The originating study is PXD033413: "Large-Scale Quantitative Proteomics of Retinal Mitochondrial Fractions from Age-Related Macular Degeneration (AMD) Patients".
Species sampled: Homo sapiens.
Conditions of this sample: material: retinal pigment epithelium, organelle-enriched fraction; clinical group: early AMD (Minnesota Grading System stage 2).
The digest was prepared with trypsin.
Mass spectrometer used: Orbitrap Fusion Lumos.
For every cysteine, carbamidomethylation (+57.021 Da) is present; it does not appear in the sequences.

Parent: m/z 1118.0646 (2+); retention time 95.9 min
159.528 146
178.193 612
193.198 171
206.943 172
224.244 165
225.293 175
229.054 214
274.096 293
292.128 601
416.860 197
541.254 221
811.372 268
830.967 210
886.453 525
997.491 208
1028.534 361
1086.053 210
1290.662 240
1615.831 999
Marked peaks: 886.453 [y8], 1028.534 [y10 +AA], 1290.662 [y12 +YV], 1615.831 [y15 +PEV], 292.128 [b2 +YQ]
Hits:
#1 YQISQPEVYVAAPGESLEVR	0.90
PTMs: none; Mass error: -3.2 ppm; From protein: Fibroblast growth factor receptor 2 (FGFR2, P21802); Precursor neutral mass: 2234.115 Da; Stretches of unproven order: Y1-Q2, I3-Q5, P6-V8, Y9-V10, P13-R20